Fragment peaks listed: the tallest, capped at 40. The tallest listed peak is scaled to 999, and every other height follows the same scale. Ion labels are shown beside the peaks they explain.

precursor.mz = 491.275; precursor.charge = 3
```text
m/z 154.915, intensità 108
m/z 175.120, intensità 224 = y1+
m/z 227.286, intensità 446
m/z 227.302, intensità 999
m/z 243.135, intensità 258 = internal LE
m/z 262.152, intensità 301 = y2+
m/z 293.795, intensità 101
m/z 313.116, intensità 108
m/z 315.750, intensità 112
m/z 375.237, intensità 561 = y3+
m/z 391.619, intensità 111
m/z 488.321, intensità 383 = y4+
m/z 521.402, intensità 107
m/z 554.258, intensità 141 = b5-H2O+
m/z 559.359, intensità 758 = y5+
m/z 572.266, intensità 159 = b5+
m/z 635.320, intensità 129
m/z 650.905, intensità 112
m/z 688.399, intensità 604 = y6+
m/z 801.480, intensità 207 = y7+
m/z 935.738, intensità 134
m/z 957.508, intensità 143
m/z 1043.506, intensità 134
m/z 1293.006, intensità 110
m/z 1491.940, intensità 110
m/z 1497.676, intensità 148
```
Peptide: QIQDSVLEAILSR
Estimated confidence: 0.99
Backbone bonds with an ion: 8 of 12
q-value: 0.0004
Measured neutral mass: 1470.803 Da
Stretches of unproven order: Q1-S5

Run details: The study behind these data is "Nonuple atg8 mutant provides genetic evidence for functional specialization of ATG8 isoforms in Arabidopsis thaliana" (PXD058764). The biological material was derived from Arabidopsis thaliana. Conditions of this sample: strain: Col-0; material: seedlings, 7-day-old; extract: streptavidin pull-down of biotinylated proteins, on-bead trypsin digest. Protein cleavage by trypsin. Instrument and fragmentation method: Orbitrap Exploris 480, HCD.